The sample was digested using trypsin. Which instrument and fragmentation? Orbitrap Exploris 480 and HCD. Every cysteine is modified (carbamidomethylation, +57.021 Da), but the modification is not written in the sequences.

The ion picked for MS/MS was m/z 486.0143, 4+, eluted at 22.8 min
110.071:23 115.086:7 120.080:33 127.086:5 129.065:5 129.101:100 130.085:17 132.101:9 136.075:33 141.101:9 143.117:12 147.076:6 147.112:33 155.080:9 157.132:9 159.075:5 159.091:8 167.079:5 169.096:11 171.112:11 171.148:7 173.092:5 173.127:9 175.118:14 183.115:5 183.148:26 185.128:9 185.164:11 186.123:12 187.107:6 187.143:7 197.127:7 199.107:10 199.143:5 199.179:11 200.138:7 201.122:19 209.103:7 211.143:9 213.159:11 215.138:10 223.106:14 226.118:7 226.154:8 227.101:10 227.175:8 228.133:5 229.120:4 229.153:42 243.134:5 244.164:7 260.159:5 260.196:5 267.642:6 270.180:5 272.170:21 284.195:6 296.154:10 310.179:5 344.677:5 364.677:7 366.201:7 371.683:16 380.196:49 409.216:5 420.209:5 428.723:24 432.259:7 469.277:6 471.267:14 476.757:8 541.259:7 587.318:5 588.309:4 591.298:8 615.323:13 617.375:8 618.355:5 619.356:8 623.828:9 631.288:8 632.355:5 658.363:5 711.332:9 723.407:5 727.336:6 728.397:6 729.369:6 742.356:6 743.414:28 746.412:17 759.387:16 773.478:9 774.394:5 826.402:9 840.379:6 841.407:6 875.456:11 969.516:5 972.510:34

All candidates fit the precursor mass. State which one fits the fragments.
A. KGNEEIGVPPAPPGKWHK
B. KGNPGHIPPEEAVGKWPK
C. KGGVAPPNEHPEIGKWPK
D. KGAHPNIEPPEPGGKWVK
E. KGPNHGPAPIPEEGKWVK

The peptide is KGPNHGPAPIPEEGKWVK (E).

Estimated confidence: 99%
Annotation:
147.112,y1+
432.259,y3+
617.375,y5+
746.412,y6+
875.456,y7+
972.510,y8+
186.123,b2+
267.642,b5++
591.298,b6+
296.154,b6++
344.677,b7++
759.387,b8+
380.196,b8++
428.723,b9++
969.516,b10+
129.101,y1-H2O+
130.085,y1-NH3+
229.153,y2-NH3+
272.170,y4-NH3++
728.397,y6-H2O+
169.096,b2-NH3+
742.356,b8-NH3+
371.683,b8-NH3++
420.209,b9-NH3++
476.757,b10-NH3++
226.118,GPA internal
471.267,GKWV internal
541.259,PEEGK internal
727.336,PEEGKW internal
110.071,imm H
159.091,imm W